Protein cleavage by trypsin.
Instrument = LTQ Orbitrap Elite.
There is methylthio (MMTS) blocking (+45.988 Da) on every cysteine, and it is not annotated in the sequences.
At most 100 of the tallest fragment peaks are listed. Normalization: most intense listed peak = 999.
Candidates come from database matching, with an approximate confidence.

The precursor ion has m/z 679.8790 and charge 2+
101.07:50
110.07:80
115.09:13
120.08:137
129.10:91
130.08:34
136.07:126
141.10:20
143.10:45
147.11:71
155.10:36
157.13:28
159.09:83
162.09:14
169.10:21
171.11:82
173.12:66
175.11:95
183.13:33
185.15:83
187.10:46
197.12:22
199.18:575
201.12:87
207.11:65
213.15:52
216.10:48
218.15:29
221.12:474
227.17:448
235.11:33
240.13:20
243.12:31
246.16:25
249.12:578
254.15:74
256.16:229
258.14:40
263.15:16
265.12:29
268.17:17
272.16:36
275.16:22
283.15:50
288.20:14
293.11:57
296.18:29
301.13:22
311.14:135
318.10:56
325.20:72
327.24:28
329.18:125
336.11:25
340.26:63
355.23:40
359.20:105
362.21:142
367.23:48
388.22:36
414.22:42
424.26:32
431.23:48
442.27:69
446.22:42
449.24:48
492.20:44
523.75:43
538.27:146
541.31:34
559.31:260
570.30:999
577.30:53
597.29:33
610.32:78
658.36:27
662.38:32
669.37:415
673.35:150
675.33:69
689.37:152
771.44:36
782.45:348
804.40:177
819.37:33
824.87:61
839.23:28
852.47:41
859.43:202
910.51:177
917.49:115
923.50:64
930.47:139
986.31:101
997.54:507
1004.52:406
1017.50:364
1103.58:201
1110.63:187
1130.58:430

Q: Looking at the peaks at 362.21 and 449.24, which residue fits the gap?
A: Difference 87.03, in line with serine (S) (residue mass 87.03).

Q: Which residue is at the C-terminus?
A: Arginine (R)

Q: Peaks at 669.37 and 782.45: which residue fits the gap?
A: The gap comes to 113.08. The residue that fits is leucine or isoleucine (L/I), residue mass 113.08.

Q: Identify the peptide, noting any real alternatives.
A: TFLSQLVPNPSR (90%)

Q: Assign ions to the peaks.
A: Imm-Q 101.07; Imm-F 120.08; b2 249.12; int LSQ 329.18; b3 362.21; int LVPN 424.26; b4-H2O 431.23; int LSQL 442.27; b4 449.24; y5 570.30; b5 577.30; y6 669.37; b6-NH3 673.35; b7-H2O 771.44; y7 782.45; y8 910.51; y9 997.54; y10 1110.63

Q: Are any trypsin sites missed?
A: There are none.

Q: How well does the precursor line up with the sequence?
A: Calculated m/z 679.8750 implies an error of +5.9 ppm.